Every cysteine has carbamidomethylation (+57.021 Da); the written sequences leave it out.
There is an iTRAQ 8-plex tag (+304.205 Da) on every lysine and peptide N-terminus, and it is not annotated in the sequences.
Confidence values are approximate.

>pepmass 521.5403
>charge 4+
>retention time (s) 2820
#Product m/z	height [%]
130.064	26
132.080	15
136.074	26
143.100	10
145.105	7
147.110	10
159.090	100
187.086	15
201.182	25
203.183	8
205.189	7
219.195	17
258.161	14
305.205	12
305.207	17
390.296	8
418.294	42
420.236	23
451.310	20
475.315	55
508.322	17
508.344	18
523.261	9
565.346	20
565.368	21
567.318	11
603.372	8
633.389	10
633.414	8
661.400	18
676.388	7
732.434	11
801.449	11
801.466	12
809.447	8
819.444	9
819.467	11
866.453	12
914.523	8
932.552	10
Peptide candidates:
#1 LGWASLWVGDEGGK - 99%
PTMs: only the fixed ones | Elemental formula: C82[13C]14H147N23[15N]2O26 | Calculated monoisotopic mass: 2082.1359 Da | Precursor mass error: -1.8 ppm | Share of listed intensity explained: 52% | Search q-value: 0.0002 | Precursor neutral mass: 2082.132 Da | Residues whose order the peaks leave open: W7-V8, G9-E11
Peak annotations:
imm(W) 159.090
a1 390.296
b1 418.294
y1 451.310
b2 475.315
y2 508.344
y3 565.368
a3 633.414
b3 661.400
y4-H2O 676.388
b4 732.434
b5-H2O 801.449
b5 819.467
y6 866.453
b6-H2O 914.523
b6 932.552

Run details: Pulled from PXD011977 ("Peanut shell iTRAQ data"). The sample was taken from Arachis hypogaea. Sample details: run type: fraction series; material: shell; extract: high-pH reversed-phase peptide fraction; itraq channels: mixed treatment conditions. The enzyme used for digestion was trypsin. The instrument was TripleTOF 5600.